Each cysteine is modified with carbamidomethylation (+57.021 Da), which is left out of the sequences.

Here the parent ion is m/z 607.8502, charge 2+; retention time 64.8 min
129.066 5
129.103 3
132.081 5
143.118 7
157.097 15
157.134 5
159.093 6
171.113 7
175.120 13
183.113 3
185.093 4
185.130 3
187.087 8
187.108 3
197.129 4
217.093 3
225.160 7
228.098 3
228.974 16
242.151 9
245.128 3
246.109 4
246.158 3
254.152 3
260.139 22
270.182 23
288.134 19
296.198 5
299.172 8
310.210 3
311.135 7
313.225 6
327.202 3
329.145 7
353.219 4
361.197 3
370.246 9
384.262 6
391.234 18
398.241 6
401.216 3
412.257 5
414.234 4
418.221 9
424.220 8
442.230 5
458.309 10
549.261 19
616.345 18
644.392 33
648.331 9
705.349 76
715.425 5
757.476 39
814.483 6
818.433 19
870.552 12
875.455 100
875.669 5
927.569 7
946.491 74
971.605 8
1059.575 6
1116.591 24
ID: TWLVVPQPFK
Estimated probability: 0.90
Could also be: none close
Modified residues: none | Molecular formula: C61H91N13O13 | Calculated monoisotopic mass: 1213.6859 Da | Error: -0.1 ppm | Bonds covered: 4 of 9 | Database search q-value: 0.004 | Observed mass: 1213.686 Da | Order not shown by the fragments: T1-W2, P6-Q7, P8-K10
Fragment annotation: 129.10 = y1-H2O, 159.09 = imm. W, 260.14 = a2, 288.13 = b2, 391.23 = y3, 401.22 = b3, 616.35 = y5, 814.48 = y7, 927.57 = y8
Probable second peptide in the scan: VGLAGLGVMGWR (2+), giving 157.10 = b2, 175.12 = y1, 270.18 = b3, 361.20 = y2, 398.24 = b5, 418.22 = y3, 549.26 = y4, 648.33 = y5, 705.35 = y6, 818.43 = y7, 875.46 = y8, 946.49 = y9, 1059.58 = y10

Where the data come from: Conditions of this sample: organism: Metallosphaera javensis; material: whole cells; treatment: none (host monoculture). Cleaved with trypsin. Peptides were fragmented with HCD and the spectra were recorded on Orbitrap Exploris 480.